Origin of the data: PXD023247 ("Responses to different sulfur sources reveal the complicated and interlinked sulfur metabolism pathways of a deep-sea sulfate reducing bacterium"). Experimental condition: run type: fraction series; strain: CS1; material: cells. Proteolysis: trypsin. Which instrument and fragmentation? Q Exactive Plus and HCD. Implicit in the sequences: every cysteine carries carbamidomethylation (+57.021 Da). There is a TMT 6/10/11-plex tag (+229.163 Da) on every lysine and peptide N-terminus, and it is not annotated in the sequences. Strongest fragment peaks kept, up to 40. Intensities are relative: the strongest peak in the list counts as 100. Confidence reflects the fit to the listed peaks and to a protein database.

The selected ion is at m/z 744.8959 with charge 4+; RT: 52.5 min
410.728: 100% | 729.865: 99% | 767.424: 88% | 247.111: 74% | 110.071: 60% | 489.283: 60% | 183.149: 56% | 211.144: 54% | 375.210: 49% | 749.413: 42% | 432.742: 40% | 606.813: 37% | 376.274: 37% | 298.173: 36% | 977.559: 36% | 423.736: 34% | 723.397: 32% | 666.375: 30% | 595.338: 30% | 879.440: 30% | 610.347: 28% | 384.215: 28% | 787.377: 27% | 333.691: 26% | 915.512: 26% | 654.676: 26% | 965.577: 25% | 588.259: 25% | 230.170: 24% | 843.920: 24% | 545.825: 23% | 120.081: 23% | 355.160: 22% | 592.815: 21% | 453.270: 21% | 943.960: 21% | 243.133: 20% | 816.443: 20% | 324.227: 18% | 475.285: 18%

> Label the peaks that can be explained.
y2 +PM: 247.111
y5 +GFH: 588.259
y11^2: 729.865
y12^2 +D: 787.377
y13^2 +I: 843.920
y14^2 +A: 879.440
y15^2 +E: 943.960
b3 +HLD: 595.338
b3^2: 298.173
b4 +A: 666.375
b4^2: 333.691
b5 +T: 767.424
b5^2: 384.215
b6^2 +P: 432.742
b7 +L: 977.559
b7^2: 489.283
b8^2 +L: 545.825
b9^2 +E: 610.347
b5-H2O: 749.413
b5-H2O^2: 375.210
b6-H2O^2: 423.736
int PL-CO: 183.149
int PL: 211.144
int LE: 243.133
int PLL: 324.227
int PLLE: 453.270
H immonium: 110.071
F immonium: 120.081
cleaved tag: 230.170

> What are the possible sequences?
HLDATPLLEAIDPSKDVDGFHPM
ID confidence: very high

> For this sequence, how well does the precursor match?
Error in ppm: +2.6 (calculated m/z 744.8940).